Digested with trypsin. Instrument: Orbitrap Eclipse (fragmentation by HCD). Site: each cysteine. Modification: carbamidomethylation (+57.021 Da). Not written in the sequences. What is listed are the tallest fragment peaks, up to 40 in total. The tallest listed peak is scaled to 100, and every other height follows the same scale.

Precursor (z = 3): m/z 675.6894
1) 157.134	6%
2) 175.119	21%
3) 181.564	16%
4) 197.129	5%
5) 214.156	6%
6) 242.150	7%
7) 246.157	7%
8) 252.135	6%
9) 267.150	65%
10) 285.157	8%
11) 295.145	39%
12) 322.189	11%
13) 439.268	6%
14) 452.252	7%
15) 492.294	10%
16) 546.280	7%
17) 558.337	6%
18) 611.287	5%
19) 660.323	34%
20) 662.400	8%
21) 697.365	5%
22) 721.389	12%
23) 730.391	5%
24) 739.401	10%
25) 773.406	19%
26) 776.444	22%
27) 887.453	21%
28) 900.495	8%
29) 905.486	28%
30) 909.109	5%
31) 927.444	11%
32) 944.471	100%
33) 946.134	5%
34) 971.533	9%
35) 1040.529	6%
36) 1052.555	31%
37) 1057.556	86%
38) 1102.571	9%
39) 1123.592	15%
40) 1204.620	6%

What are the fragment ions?
y1 at 175.119, y2 at 322.189, y3 at 492.294, y4 at 662.400, y5 at 776.444, y6 at 905.486, y7 at 1052.555, y8 at 1123.592, b2 at 242.150, b7 at 739.401, b4-H2O at 452.252, b7-H2O at 721.389, a2 at 214.156

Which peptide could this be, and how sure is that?
QILDPATYAFENK[+42.0106]K[+42.0106]FR
Conf.: 0.90